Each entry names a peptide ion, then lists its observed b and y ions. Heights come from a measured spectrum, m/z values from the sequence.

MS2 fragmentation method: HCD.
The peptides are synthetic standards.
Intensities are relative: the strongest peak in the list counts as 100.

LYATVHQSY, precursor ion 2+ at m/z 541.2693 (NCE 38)
- 182.081 <32> = y1
- 269.113 <9> = y2
- 277.155 <54> = b2
- 348.192 <4> = b3
- 397.172 <17> = y3
- 449.239 <1> = b4
- 534.231 <100> = y4
- 633.299 <13> = y5
- 685.367 <1> = b6
- 734.347 <13> = y6
- 805.384 <36> = y7
- 968.447 <10> = y8

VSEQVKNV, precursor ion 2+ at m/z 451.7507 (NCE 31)
- 118.086 <22> = y1
- 187.108 <57> = b2
- 232.129 <27> = y2
- 294.179 <2> = y5^2+
- 316.150 <4> = b3
- 360.224 <100> = y3
- 393.211 <3> = b7^2+
- 444.209 <70> = b4
- 459.293 <46> = y4
- 543.277 <11> = b5
- 587.351 <26> = y5
- 671.372 <6> = b6
- 716.394 <29> = y6
- 785.415 <23> = b7
- 803.426 <79> = y7

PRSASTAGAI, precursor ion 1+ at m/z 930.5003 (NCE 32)
- 254.161 <100> = b2
- 341.193 <35> = b3
- 412.230 <21> = b4
- 499.262 <28> = b5
- 600.310 <25> = b6
- 671.347 <26> = b7
- 728.369 <20> = b8
- 799.406 <69> = b9
- 833.448 <35> = y9